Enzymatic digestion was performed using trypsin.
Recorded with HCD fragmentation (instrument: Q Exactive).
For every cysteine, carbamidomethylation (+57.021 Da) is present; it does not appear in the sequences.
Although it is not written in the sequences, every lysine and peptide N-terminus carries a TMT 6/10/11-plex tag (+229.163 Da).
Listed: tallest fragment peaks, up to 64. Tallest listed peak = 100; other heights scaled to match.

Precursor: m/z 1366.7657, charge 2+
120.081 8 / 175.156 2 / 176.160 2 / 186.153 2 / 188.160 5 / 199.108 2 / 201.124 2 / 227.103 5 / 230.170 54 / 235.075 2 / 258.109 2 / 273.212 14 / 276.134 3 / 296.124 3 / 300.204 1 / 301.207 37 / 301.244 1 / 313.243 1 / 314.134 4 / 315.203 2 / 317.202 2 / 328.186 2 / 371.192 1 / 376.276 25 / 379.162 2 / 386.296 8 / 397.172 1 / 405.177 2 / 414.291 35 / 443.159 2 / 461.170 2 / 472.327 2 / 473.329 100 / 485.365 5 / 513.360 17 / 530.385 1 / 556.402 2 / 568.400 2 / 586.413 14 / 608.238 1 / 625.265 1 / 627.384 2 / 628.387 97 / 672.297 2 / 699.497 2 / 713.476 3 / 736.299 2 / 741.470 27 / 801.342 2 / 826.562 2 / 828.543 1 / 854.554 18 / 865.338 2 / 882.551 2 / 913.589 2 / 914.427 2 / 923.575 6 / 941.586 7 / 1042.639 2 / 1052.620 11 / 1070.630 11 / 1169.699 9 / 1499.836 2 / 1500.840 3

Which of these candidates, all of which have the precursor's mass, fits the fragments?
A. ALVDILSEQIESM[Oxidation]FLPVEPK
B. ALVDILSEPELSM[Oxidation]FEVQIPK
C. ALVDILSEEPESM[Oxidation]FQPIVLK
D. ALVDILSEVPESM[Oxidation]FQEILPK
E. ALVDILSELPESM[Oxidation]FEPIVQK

(D)
Totals of matched b and y ions: 10 for A, 11 for B, 9 for C, 14 for D and 9 for E.

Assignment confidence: almost certain, 99%
Identified fragments: y2 = 473.329, b4 = 628.387, whole tag = 230.170, b1 = 301.207, b2 = 414.291, b5 = 741.470, y1 = 376.276, b6 = 854.554, b3 = 513.360, a1 = 273.212, y3 = 586.413, b8-H2O = 1052.620, b8 = 1070.630, b9 = 1169.699, a2 = 386.296, Imm-F = 120.081, b7 = 941.586, b7-H2O = 923.575, a3 = 485.365, internal PE = 227.103, internal PES = 314.134, a5 = 713.476, y11-CH4SO iso1 = 1500.840, internal PES-H2O = 296.124, internal FQ = 276.134, internal PESM[Oxidation] = 461.170, y11-CH4SO = 1499.836, internal LS = 201.124, y4 = 699.497, internal PE-CO = 199.108, y3-H2O = 568.400, internal QE = 258.109, a8 = 1042.639, internal LVD = 328.186, internal SM[Oxidation] = 235.075, internal FQE = 405.177, internal PESM[Oxidation]FQ = 736.299, a6 = 826.562, a7 = 913.589, internal PESM[Oxidation]F = 608.238, y5 = 828.543, internal QEI = 371.192